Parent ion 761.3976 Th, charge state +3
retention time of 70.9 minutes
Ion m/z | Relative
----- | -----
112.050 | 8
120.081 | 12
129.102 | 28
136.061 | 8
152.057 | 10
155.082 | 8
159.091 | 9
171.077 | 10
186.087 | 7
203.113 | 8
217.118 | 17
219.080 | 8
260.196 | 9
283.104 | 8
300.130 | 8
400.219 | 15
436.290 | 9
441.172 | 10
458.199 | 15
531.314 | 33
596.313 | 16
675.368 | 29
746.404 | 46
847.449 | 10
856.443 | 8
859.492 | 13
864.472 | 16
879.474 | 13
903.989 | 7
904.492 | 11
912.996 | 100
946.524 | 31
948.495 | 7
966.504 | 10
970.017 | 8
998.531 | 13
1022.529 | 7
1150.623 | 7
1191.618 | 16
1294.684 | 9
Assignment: ASQGNPPLKEWQSLAGSPSSKL
Estimated probability: 0.99
Monoisotopic mass: 2281.1703 Da; Error: +0.3 ppm; Bonds covered: 11 of 21; Organism: Homo sapiens; Stretches of unproven order: A1-Q3, P7-E10, W11-Q12, G16-S17, P18-S20, K21-L22
Peak labels:
y2	260.196
y5	531.314
y7	675.368
y8	746.404
y9	859.492
y10	946.524
y16++	864.472
y17++	912.996
y18++	970.017
y19++	998.531
b5	458.199
b10	1022.529
y17-H2O++	903.989
y17-NH3++	904.492
b5-NH3	441.172
int(QG)	186.087
int(QGN)	300.130
int(QSLA)	400.219
int(PPLK)	436.290
imm(W)	159.091

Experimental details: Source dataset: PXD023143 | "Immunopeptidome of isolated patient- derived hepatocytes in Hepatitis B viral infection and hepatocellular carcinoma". Organism of origin: Homo sapiens. Conditions of this sample: extract: HLA-I bound peptides (immunoprecipitation). Measurement was carried out with no protease digestion. Acquisition: HCD on Orbitrap Fusion Lumos.